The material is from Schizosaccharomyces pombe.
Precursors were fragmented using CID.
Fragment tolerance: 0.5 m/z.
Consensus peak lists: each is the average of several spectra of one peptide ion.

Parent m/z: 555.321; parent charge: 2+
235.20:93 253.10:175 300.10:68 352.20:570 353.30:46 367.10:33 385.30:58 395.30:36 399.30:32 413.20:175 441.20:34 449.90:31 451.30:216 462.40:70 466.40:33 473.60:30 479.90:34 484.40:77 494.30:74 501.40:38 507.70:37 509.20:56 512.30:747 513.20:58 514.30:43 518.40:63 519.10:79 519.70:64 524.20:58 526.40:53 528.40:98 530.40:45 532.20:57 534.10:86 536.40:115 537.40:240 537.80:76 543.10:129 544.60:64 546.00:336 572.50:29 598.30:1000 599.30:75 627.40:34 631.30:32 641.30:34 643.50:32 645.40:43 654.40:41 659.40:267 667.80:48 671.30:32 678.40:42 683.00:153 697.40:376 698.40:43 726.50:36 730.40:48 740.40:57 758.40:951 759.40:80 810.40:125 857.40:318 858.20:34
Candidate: ADILVFVVPH (99%)
Intensity explained: 71%; Organism: Schizosaccharomyces pombe; Residues whose order the peaks leave open: A1-I3, P9-H10
Matched peaks:
* 253.10 = y2
* 300.10 = b3
* 352.20 = y3
* 353.30 = y3 isotope
* 385.30 = a4
* 395.30 = b4-H2O
* 413.20 = b4
* 451.30 = y4
* 494.30 = b5-H2O
* 512.30 = b5
* 513.20 = b5 isotope
* 546.00 = prec-H2O 2+
* 598.30 = y5
* 599.30 = y5 isotope
* 641.30 = b6-H2O
* 659.40 = b6
* 697.40 = y6
* 698.40 = y6 isotope
* 730.40 = a7
* 740.40 = b7-H2O
* 758.40 = b7
* 759.40 = b7 isotope
* 810.40 = y7
* 857.40 = b8